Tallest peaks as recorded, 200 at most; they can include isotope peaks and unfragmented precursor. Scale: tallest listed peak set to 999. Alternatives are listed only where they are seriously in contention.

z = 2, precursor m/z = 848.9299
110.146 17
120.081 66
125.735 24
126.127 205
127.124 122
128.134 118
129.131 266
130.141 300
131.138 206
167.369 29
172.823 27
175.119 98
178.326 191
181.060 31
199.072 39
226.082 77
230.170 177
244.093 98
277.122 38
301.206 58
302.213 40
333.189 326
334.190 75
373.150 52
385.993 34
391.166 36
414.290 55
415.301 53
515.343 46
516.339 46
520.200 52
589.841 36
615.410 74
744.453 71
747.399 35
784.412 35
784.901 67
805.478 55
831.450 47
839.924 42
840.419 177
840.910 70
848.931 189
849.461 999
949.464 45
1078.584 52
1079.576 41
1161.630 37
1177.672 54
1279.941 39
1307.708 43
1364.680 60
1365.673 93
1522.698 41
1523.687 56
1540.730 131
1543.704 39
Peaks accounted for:
| m/z | ion |
|---|---|
| 120.081 | F immonium |
| 126.127 | reporter ion |
| 127.124 | reporter ion |
| 128.134 | reporter ion |
| 129.131 | reporter ion |
| 130.141 | reporter ion |
| 131.138 | reporter ion |
| 175.119 | y1 |
| 226.082 | b2-H2O |
| 230.170 | intact tag |
| 244.093 | b2 |
| 333.189 | y3 |
| 334.190 | y3 M+1 |
| 373.150 | b3-H2O |
| 391.166 | b3 |
| 520.200 | b4 |
| 784.412 | y11++ |
| 805.478 | y5 |
| 839.924 | parent-H2O++ |
| 840.419 | parent-NH3++ |
| 848.931 | parent++ |
| 1078.584 | y7 |
| 1177.672 | y8 |
| 1364.680 | b9 |
| 1365.673 | b9 M+1 |
First choice: ENFEVLC(cam)K(tmt)DGTR [0.99]
Elemental formula: C69[13C]4H118N19[15N]O24S | Monoisotopic mass: 1695.8453 Da | Precursor error: -0.0 ppm | Intensity explained: 54% | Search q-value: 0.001 | Organism: Bos taurus

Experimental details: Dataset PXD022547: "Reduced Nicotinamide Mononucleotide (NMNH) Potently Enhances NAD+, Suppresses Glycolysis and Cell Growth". Source organism: Homo sapiens. Recorded for this sample: material: cultured cells. Protein digestion was performed with trypsin. For these measurements the instrument was Orbitrap Fusion Lumos and fragmentation was done by HCD.